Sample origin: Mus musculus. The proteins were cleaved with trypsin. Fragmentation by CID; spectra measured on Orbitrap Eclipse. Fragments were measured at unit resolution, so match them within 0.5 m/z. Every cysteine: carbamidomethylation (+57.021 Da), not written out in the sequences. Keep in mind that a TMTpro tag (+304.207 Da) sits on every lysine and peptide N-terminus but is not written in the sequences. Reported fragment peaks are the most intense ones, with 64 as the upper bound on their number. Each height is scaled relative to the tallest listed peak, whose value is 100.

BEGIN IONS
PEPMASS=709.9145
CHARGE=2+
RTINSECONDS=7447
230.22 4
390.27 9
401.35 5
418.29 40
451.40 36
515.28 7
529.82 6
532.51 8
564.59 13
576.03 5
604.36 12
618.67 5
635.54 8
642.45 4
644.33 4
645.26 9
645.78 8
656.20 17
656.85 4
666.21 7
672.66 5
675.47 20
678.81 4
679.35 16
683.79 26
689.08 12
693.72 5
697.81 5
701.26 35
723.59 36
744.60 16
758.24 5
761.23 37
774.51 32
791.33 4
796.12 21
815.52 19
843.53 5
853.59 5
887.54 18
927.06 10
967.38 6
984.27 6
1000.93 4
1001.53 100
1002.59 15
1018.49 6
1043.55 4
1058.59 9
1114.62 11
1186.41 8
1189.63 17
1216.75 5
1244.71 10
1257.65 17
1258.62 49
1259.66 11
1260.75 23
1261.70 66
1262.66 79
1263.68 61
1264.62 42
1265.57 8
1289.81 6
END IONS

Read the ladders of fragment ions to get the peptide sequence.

The precursor is at m/z 709.9145, its charge is 2+, and its neutral mass is 1417.814 Da.

From the C-terminus, the y series, with water plus one proton (19.018) as its origin:
y(n) 645.26: +626.24 = a stretch that the mass alone does not identify
y(n) 744.60: +99.34 = V
y(n) 815.52: +70.92 = A
y(n) 1001.53: +186.01 = W
Going from the last y ion to the whole peptide (MH+): 417.29 = L/I with the terminal +304.21

b ladder, read from the N-terminal end, beginning with a proton (1.007):
b2 604.36: +603.35 = a gap that fits L/I + W, after taking off the terminal +304.21 (order open)
b3 675.47: +71.11 = A
b4 774.51: +99.04 = V
b5 887.54: +113.03 = L/I
b7 1058.59: +171.05 = a gap that fits G + N (order open)
b8 1244.71: +186.12 = W
Gap from the last b ion to MH+ - H2O: 156.10 = R

Reading, N- to C-terminus: LWAVL<gap 171.05>WR (unresolved stretches are given as masses). Each L may be isoleucine.

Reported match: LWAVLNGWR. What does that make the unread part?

NG weighs 171.064, for the gap of 171.05.
Peptide mass: 1417.815 Da (calculated).

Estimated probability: 0.99
Marked peaks:
  1001.53 y8
  418.29 y3 or b1
  701.26 prec-H2O^2
  774.51 b4
  675.47 b3
  815.52 y7
  887.54 b5
  744.60 y6
  1002.59 y8 iso1
  604.36 b2
  1244.71 b8
  645.26 y5
  390.27 a1
  1058.59 b7
  515.28 y4-NH3
  401.35 y3-NH3
  1216.75 a8